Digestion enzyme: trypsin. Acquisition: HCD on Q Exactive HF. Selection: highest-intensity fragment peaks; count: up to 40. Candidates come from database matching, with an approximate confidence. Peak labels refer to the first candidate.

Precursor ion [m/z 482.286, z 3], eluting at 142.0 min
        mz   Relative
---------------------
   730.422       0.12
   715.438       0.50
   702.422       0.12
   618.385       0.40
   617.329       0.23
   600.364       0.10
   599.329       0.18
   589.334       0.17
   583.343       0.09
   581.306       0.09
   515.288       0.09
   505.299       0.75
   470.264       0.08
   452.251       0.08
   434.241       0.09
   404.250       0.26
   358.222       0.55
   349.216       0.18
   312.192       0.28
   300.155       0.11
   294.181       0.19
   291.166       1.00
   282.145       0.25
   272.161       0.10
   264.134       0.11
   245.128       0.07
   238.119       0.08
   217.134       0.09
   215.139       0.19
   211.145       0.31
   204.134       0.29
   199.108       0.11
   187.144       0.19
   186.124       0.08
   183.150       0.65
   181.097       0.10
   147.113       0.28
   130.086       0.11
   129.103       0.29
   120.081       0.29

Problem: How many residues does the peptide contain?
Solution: Number of residues: 14.

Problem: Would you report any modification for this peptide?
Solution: No modifications to list.

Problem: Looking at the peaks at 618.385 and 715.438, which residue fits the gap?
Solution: Difference 97.053, in line with proline (P) (residue mass 97.053).

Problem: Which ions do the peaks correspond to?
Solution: 147.113 y1 +K, 204.134 y2 +G, 291.166 y3 +S, 404.250 y4 +I, 505.299 y5 +T, 618.385 y6 +L, 715.438 y7 +P, 358.222 y7++, 245.128 b2 +FP, 617.329 b6, 129.103 y1-H2O, 130.086 y1-NH3, 186.124 y2-H2O, 349.216 y7-H2O++, 217.134 a2, 589.334 a6, 181.097 int. PT-H2O, 183.150 int. LP-CO, 187.144 int. TL-CO, 199.108 int. PT, 211.145 int. LP, 215.139 int. TL, 272.161 int. TLG, 282.145 int. PTT-H2O, 294.181 int. PLT-H2O, 300.155 int. PTT, 312.192 int. PLT, 470.264 int. PTTLG, 583.343 int. PTTLGL, 120.081 imm F

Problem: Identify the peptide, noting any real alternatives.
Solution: FPTTLGLPLTISGK
Certainty: 99%

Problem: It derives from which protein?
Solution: Vitellogenin-2 (vit-2, P05690, Caenorhabditis elegans), residues 834 to 847.

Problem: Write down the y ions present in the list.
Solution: y1, y2, y3, y4, y5, y6 and y7.